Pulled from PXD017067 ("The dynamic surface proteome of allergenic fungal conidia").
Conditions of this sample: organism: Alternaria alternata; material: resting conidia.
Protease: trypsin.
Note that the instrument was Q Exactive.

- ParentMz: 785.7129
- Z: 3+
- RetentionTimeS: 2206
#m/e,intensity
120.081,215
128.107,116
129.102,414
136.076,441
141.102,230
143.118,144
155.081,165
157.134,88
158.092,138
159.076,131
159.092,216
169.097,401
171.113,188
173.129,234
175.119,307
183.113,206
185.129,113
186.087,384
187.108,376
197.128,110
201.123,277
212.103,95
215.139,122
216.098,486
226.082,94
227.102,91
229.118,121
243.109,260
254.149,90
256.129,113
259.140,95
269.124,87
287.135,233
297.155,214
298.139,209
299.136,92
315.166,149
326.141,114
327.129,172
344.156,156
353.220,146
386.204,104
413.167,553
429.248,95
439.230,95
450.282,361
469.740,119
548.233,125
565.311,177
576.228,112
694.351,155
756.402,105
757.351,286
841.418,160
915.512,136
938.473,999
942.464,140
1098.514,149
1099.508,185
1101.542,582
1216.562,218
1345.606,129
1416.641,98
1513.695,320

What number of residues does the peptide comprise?
It contains 22 residues.

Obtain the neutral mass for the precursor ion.
The neutral mass is 2354.117 Da, from (m/z − 1.00728) × 3.

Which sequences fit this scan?
VTNAGITGGAPAEDYPFEDFKR (prob. 99%)

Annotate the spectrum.
immonium F 120.081, immonium Y 136.076, internal AP-CO 141.102, internal GI-CO 143.118, y1-NH3 158.092, internal TG 159.076, internal AP 169.097, internal GI 171.113, a2 173.129, y1 175.119, b2-H2O 183.113, internal NA 186.087, internal IT-H2O 197.128, b2 201.123, internal IT 215.139, internal TN 216.098, internal NAG 243.109, internal TNA-H2O 269.124, internal TNA 287.135, b3-H2O 297.155, b3-NH3 298.139, b3 315.166, internal TNAG 344.156, b4 386.204, internal PAED 413.167, y3 450.282, y7++ 469.740, y4 565.311, internal PAEDY 576.228, y5 694.351, y12++ 757.351, y6 841.418, y7 938.473, y8 1101.542, y9 1216.562, y10 1345.606, y11 1416.641, y12 1513.695

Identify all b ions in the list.
b2, b3 and b4.

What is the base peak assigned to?
The identity of the m/z 938.473 peak is y7: the last 7 residues (PFEDFKR), charge 1+.

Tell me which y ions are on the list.
y1, y3, y4, y5, y6, y7, y8, y9, y10, y11 and y12.